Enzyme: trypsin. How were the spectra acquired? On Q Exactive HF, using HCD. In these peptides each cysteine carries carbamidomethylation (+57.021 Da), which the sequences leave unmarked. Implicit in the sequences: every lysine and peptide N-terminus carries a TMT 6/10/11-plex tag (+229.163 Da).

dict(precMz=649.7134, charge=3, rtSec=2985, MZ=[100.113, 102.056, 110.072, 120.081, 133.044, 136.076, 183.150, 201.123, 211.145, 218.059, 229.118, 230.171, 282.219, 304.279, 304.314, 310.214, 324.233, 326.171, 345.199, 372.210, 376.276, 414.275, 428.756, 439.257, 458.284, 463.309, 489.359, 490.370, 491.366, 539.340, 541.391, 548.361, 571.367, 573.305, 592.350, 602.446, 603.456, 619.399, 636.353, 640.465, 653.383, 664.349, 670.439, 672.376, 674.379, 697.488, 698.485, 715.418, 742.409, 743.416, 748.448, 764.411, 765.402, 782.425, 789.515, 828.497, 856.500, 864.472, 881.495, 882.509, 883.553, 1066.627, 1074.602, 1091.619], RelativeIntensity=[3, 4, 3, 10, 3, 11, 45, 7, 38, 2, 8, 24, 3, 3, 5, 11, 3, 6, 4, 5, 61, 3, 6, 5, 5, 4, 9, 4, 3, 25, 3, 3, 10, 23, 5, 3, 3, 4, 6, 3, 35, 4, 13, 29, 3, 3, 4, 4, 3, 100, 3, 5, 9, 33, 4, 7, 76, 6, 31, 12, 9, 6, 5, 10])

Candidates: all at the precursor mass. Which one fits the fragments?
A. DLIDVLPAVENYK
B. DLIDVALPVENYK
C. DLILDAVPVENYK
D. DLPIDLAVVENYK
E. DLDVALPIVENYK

Candidate E, DLDVALPIVENYK. Matched b and y ions: 9 for A, 11 for B, 9 for C, 8 for D and 13 for E.

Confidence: high
Peaks accounted for: 102.056 immonium E, 136.076 immonium Y, 183.150 internal LP-CO, 201.123 internal LD-CO, 211.145 internal LP, 229.118 internal LD, 230.171 whole tag, 310.214 internal PIV, 345.199 b1, 376.276 y1, 439.257 internal PIVE, 458.284 b2, 539.340 y2, 573.305 b3, 636.353 y3-NH3, 653.383 y3, 672.376 b4, 715.418 a5, 743.416 b5, 764.411 y4-H2O, 765.402 y4-NH3, 782.425 y4, 856.500 b6, 864.472 y5-NH3, 881.495 y5, 1066.627 b8, 1074.602 y7-NH3, 1091.619 y7